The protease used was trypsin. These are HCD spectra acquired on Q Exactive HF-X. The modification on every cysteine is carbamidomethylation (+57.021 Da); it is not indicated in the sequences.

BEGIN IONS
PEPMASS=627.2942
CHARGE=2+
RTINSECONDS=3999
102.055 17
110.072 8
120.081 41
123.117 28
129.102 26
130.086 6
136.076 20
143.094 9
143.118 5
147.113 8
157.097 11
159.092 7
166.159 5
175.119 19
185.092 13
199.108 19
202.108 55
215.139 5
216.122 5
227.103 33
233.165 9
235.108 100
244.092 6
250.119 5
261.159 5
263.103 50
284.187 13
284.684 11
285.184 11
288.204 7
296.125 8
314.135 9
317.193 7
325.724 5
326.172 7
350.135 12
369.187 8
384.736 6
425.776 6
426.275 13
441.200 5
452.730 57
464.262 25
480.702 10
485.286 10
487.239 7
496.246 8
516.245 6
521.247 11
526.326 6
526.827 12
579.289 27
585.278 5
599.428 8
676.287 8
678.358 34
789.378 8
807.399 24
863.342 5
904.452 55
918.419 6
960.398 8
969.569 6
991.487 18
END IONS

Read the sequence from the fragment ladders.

The precursor, m/z 627.2942 with charge state 2+, has neutral mass 1252.574 Da.

Series: y; read from: C-terminus; start: water plus a proton (19.018):
y1 175.119: +156.101 = R
y3 317.193: +142.074 = maybe A + A
y4 464.262: +147.069 = F
y5 579.289: +115.027 = D
y6 678.358: +99.069 = V
y7 807.399: +129.041 = E
y8 904.452: +97.053 = P
y9 991.487: +87.035 = S
Between the last y ion and the whole peptide (MH+): 262.09 = possibly D + F, or M + M (order not shown)

Starting from a proton (1.007), the b series reads from the N-terminus:
b2 263.103: +262.096 = possibly D + F, or M + M (order not shown)
b3 350.135: +87.032 = S

What the steps support is {262.096}SPEVDF{142.074}R; they leave the rest open.

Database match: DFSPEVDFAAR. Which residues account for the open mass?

262.096: DF, 262.095 by calculation
142.074: AA, 142.074 by calculation
Its calculated mass is 1252.572 Da, and the precursor gives 1252.574.

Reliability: secure, 99%
Peaks accounted for: {"235.108": "a2", "452.730": "y8++", "904.452": "y8", "263.103": "b2", "120.081": "imm F", "678.358": "y6", "227.103": "internal PE", "579.289": "y5", "464.262": "y4", "807.399": "y7", "175.119": "y1", "199.108": "internal PE-CO", "991.487": "y9", "102.055": "imm E", "185.092": "internal SP", "350.135": "b3", "157.097": "internal SP-CO", "314.135": "internal SPE", "496.246": "y9++", "296.125": "internal SPE-H2O", "487.239": "y9-H2O++", "326.172": "internal PEV", "317.193": "y3", "441.200": "internal PEVD"}